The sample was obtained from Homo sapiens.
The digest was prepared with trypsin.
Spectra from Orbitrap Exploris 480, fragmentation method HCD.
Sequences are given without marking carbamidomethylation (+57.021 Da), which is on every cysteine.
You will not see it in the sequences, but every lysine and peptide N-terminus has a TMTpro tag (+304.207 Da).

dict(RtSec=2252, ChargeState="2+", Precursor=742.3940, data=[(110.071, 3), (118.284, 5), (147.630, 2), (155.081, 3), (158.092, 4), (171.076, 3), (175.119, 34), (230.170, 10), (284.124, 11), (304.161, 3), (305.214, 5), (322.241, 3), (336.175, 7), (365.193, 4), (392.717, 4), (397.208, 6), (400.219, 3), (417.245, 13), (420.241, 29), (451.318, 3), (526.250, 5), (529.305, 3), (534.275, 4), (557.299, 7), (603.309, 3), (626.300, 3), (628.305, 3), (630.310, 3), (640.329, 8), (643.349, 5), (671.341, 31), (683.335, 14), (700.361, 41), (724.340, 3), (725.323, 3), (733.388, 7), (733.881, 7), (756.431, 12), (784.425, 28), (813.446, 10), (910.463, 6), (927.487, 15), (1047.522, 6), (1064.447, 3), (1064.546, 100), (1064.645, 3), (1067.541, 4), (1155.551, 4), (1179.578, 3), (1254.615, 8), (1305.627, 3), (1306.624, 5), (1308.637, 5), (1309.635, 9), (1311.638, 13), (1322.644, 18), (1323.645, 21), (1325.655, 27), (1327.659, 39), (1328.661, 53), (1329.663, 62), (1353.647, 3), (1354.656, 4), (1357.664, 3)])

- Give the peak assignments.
  y1	175.119
y2	304.161
y3	417.245
y5	603.309
y6	700.361
y7	813.446
y8	927.487
y9	1064.546
b1	420.241
b2	557.299
b3	671.341
b4	784.425
b7	1067.541
b7++	534.275
y1-NH3	158.092
y3-NH3	400.219
y6-NH3	683.335
y8-NH3	910.463
y9-NH3	1047.522
a2	529.305
a3	643.349
a4	756.431
p-H2O++	733.388
p-NH3++	733.881
int(PG)	155.081
int(PGE)	284.124
int(HNI)	365.193
int(IPGE)	397.208
int(PGELE)	526.250
imm(H)	110.071
cleaved tag	305.214

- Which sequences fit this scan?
  DHNIPGELER
Confidence: 99%
Also possible: none close